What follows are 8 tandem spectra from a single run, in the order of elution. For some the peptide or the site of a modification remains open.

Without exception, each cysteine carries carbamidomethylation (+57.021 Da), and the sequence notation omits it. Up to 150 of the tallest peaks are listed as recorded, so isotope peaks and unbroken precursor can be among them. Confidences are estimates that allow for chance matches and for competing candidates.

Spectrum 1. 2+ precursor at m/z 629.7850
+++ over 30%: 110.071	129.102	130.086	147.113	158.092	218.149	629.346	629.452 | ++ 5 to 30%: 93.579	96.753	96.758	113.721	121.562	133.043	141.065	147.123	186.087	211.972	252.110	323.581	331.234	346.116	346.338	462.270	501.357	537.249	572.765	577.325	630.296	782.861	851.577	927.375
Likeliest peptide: NACENHAMLAK
ID confidence: confident
Elemental formula: C50H83N17O17S2; Intensity explained: 64%
Ion assignments: 147.11 is y1; 218.15 is y2; 331.23 is y3; 462.27 is y4; 537.25 is y9^2; 572.77 is y10^2; 186.09 is b2; 346.12 is b3; 129.10 is y1-H2O; 130.09 is y1-NH3; 158.09 is a2; 252.11 is internal-NH; 110.07 is immonium H; 133.04 is immonium C(cam)

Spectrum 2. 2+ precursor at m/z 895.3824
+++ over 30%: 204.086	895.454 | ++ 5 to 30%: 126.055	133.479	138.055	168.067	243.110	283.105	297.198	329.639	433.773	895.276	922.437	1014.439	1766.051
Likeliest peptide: GNAGQANYGYANSAM[Oxidation]ER
ID confidence: possible
Ion assignments: 1014.44 is y9; 243.11 is b3; 283.11 is b4-NH3

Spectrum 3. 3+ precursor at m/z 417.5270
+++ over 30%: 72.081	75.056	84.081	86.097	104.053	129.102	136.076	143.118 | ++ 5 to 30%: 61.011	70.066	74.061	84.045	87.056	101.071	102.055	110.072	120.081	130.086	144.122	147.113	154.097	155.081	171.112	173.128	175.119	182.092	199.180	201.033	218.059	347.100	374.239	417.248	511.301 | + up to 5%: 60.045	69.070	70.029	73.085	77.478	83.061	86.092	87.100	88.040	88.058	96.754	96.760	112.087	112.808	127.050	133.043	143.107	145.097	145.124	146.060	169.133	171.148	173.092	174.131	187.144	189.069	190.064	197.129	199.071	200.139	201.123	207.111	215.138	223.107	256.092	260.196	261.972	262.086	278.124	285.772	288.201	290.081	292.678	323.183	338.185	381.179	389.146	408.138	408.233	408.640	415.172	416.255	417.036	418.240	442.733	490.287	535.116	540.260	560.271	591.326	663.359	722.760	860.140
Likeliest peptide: MGCEVYHNLK
ID confidence: probable
Elemental formula: C53H83N15O16S2; Intensity explained: 56%
Ion assignments: 147.11 is y1; 74.06 is y1^2; 260.20 is y2; 374.24 is y3; 511.30 is y4; 560.27 is y9^2; 189.07 is b2; 129.10 is y1-H2O; 130.09 is y1-NH3; 442.73 is y7-H2O^2; 190.06 is internal-GC-CO; 218.06 is internal-GC; 262.09 is internal-CE-CO; 290.08 is internal-CE; 347.10 is internal-GCE; 389.15 is internal-CEV; 415.17 is internal-YHN; 72.08 is immonium V; 84.05 is immonium E-H2O; 84.08 is immonium K-NH3; 86.10 is immonium L/I; 87.06 is immonium N; 102.06 is immonium E; 104.05 is immonium M; 110.07 is immonium H; 133.04 is immonium C(cam); 136.08 is immonium Y; 73.09 is immonium V M+1; 87.10 is immonium L/I M+1; 88.06 is immonium N M+1

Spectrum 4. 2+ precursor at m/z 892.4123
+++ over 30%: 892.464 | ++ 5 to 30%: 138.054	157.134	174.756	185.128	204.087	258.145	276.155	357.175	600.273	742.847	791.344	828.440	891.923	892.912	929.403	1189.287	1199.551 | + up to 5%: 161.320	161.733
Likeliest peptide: ALDGIDGNVYCSKDEK
ID confidence: probable
Elemental formula: C74H118N20O29S; Intensity explained: 36%
Ion assignments: 276.16 is y2; 929.40 is y7; 1199.55 is y10; 600.27 is y10^2; 742.85 is y13^2; 185.13 is b2; 357.18 is b4; 258.15 is y2-H2O; 791.34 is y14-H2O^2; 157.13 is a2

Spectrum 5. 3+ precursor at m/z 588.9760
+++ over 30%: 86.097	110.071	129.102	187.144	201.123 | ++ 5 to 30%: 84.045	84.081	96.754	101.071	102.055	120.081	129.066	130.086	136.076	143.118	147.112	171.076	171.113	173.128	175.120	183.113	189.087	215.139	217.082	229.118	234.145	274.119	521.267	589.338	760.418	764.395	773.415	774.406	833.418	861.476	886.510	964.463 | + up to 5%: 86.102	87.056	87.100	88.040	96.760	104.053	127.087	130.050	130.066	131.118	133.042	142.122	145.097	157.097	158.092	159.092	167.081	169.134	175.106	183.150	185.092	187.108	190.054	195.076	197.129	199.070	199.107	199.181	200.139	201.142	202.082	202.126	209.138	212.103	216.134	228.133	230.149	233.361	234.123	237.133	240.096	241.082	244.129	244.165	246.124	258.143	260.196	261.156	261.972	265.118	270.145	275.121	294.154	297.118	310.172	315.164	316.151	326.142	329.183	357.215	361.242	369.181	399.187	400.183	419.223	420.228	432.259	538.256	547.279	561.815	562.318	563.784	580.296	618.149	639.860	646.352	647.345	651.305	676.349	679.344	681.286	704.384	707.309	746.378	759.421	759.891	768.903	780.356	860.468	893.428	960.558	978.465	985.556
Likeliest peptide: VEEEGVHVIPNNTISK
ID confidence: confident
Elemental formula: C76H125N21O27; Intensity explained: 47%
Ion assignments: 147.11 is y1; 234.15 is y2; 562.32 is y5; 773.42 is y7; 561.82 is y10^2; 639.86 is y12^2; 704.38 is y13^2; 768.90 is y14^2; 833.42 is y15^2; 229.12 is b2; 780.36 is b7; 129.10 is y1-H2O; 130.09 is y1-NH3; 216.13 is y2-H2O; 759.89 is y14-H2O^2; 201.12 is a2; 294.15 is internal-GVH; 329.18 is internal-NTI; 84.05 is immonium E-H2O; 84.08 is immonium K-NH3; 86.10 is immonium L/I; 87.06 is immonium N; 102.06 is immonium E; 110.07 is immonium H; 87.10 is immonium L/I M+1; 202.13 is a2 M+1

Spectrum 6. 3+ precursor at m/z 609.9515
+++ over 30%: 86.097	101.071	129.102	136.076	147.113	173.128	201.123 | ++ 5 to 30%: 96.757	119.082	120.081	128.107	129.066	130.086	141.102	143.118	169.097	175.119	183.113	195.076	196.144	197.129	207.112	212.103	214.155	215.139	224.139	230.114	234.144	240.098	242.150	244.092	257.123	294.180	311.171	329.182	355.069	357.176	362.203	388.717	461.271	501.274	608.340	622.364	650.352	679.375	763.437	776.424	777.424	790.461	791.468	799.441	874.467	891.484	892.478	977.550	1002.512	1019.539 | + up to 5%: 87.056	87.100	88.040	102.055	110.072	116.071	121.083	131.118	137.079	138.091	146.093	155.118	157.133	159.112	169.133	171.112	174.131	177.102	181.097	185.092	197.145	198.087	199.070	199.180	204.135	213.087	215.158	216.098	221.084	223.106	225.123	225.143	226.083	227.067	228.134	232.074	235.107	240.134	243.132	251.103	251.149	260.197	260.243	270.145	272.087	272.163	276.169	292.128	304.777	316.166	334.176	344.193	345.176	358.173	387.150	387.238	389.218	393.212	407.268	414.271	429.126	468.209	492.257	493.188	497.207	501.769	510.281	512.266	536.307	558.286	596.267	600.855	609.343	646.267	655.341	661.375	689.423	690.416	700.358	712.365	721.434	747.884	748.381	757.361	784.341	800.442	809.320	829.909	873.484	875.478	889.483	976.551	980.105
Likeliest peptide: SLQDDSYQDPAFVQSK
ID confidence: confident
Elemental formula: C79H118N20O30; Intensity explained: 57%
Ion assignments: 147.11 is y1; 234.14 is y2; 362.20 is y3; 461.27 is y4; 608.34 is y5; 679.38 is y6; 776.42 is y7; 388.72 is y7^2; 201.12 is b2; 329.18 is b3; 646.27 is b6; 129.10 is y1-H2O; 130.09 is y1-NH3; 344.19 is y3-H2O; 345.18 is y3-NH3; 183.11 is b2-H2O; 311.17 is b3-H2O; 173.13 is a2; 141.10 is internal-PA-CO; 169.10 is internal-PA; 185.09 is internal-DP-CO; 198.09 is internal-QS-H2O; 213.09 is internal-DP; 214.16 is internal-LQ-CO; 216.10 is internal-QS; 223.11 is internal-SY-CO; 228.13 is internal-VQ; 242.15 is internal-LQ; 244.09 is internal-QD; 251.10 is internal-SY; 292.13 is internal-YQ; 316.17 is internal-PAF; 357.18 is internal-LQD; 86.10 is immonium L/I; 88.04 is immonium D; 101.07 is immonium Q; 120.08 is immonium F; 136.08 is immonium Y; 87.10 is immonium L/I M+1; 121.08 is immonium F M+1; 137.08 is immonium Y M+1; 174.13 is a2 M+1; 215.16 is internal-LQ-CO M+1; 389.22 is y7^2 M+1; 609.34 is y5 M+1; 777.42 is y7 M+1
Likely co-fragmented peptide: VTQQLNEIFK, 2+, precursor 610.34. Ions: 294.18 is y2; 407.27 is y3; 536.31 is y4; 650.35 is y5; 763.44 is y6

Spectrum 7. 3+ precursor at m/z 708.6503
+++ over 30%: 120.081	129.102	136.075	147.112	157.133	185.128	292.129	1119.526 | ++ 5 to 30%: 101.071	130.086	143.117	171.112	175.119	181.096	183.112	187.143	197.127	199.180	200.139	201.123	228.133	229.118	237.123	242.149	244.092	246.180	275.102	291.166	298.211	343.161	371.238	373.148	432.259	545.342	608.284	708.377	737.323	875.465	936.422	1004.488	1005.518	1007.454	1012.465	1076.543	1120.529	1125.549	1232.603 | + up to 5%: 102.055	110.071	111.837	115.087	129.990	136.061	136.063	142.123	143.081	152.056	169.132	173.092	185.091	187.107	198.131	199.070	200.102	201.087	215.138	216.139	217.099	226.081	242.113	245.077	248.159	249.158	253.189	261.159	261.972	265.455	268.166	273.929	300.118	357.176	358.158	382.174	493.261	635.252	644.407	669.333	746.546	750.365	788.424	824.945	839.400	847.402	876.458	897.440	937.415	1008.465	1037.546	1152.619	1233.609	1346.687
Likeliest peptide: ENFFSTYDIAAQEDTTGSK
ID confidence: probable
Elemental formula: C92H134N22O36; Intensity explained: 28%
Ion assignments: 147.11 is y1; 291.17 is y3; 493.26 is y5; 608.28 is y6; 737.32 is y7; 936.42 is y9; 1007.45 is y10; 244.09 is b2; 129.10 is y1-H2O; 130.09 is y1-NH3; 226.08 is b2-H2O; 373.15 is b3-H2O; 102.06 is a1; 382.17 is internal-FFS; 101.07 is immonium Q; 120.08 is immonium F; 136.08 is immonium Y; 1008.47 is y10 M+1
Likely co-fragmented peptide: ALLDESNELWVK, 2+, precursor 708.87. Ions: 185.13 is b2; 246.18 is y2; 298.21 is b3; 432.26 is y3; 545.34 is y4; 788.42 is y6; 1119.53 is y9; 1232.60 is y10

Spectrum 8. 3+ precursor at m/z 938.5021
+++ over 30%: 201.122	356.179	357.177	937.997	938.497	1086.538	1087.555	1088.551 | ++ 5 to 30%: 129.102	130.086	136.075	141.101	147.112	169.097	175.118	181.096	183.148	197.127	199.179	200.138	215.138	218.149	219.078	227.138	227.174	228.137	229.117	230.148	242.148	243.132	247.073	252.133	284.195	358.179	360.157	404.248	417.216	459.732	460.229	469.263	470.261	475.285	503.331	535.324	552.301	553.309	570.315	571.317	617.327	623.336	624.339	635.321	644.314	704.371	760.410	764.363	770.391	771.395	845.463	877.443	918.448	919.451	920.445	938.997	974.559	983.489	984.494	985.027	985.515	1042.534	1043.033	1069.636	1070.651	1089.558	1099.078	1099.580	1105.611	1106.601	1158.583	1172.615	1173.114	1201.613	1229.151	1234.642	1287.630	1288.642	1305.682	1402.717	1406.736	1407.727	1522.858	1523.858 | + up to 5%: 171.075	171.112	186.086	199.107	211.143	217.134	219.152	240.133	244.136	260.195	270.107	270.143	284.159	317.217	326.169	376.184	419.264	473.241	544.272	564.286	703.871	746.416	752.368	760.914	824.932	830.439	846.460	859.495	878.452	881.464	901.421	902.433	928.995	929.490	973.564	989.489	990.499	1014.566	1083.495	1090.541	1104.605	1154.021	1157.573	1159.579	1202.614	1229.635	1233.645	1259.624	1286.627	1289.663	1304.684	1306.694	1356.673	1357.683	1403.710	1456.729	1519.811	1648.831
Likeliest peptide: DLQLFIDGCTKPENLPLLQDTVKR
ID confidence: probable
Elemental formula: C124H205N33O39S; Intensity explained: 25%
Ion assignments: 175.12 is y1; 503.33 is y4; 746.42 is y6; 859.50 is y7; 1069.64 is y9; 535.32 is y9^2; 1522.86 is y13; 985.03 is y17^2; 1042.53 is y18^2; 1099.08 is y19^2; 1172.62 is y20^2; 1229.15 is y21^2; 229.12 is b2; 357.18 is b3; 470.26 is b4; 617.33 is b5; 201.12 is a2; 938.50 is precursor^3; 376.18 is internal-FID; 358.18 is b3 M+1; 1043.03 is y18^2 M+1; 1099.58 is y19^2 M+1; 1173.11 is y20^2 M+1; 1523.86 is y13 M+1

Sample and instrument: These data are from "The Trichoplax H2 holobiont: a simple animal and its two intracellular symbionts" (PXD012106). Organism: Trichoplax sp. H2. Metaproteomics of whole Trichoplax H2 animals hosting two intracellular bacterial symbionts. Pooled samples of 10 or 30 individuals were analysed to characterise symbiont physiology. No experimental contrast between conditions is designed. Experimental condition: material: whole animals. The proteins underwent trypsin digestion. Spectra were recorded on Q Exactive using HCD fragmentation.